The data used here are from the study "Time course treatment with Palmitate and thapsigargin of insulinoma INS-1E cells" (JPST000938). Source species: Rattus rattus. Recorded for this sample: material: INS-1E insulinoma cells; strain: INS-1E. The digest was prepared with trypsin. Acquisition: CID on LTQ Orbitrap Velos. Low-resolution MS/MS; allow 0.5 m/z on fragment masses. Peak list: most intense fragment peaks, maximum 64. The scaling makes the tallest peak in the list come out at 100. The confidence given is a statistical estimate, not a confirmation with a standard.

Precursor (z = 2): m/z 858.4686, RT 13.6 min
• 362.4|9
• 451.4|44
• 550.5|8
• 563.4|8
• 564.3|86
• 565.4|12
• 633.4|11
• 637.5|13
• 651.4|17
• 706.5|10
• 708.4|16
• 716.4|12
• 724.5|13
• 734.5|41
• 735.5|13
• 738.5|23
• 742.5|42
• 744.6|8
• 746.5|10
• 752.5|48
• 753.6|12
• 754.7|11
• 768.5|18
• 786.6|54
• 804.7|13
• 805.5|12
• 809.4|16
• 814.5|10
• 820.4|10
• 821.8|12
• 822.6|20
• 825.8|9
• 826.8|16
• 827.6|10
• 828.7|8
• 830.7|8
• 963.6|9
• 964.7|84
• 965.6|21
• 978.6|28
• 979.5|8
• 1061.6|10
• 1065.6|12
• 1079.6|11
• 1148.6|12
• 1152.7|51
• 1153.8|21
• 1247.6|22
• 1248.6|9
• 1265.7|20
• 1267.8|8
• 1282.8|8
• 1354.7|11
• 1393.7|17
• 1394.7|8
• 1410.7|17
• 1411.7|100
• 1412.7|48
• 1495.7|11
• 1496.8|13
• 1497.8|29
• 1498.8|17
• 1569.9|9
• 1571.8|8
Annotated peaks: 451.4: y1 +K(itraq8) | 550.5: y2 +V | 637.5: y3 +S | 738.5: y4 +T | 964.7: y6 +PE | 1065.6: y7 +T | 1152.7: y8 +S | 1267.8: y9 +D | 1354.7: y10 +S | 362.4: b1 +(itraq8)-G | 564.3: b3 +SD | 651.4: b4 +S | 752.5: b5 +T | 978.6: b7 +PE | 1079.6: b8 +T | 1265.7: b10 +SV | 633.4: b4-H2O | 734.5: b5-H2O | 1061.6: b8-H2O | 1148.6: b9-H2O | 1247.6: b10-H2O | 724.5: a5 | 565.4: b3 isotope | 735.5: b5-H2O isotope | 753.6: b5 isotope | 965.6: y6 isotope | 979.5: b7 isotope | 1153.8: y8 isotope | 1248.6: b10-H2O isotope
Leading candidate: (itraq8)-GSDSTPETSVK(itraq8) [99%]
Mods: an iTRAQ 8-plex tag on the N-terminus and an iTRAQ 8-plex tag on K11 | Molecular formula: C58[13C]14H122N18[15N]2O27 | Precursor error: +1.6 ppm | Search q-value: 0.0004 | Stretches of unproven order: P6-E7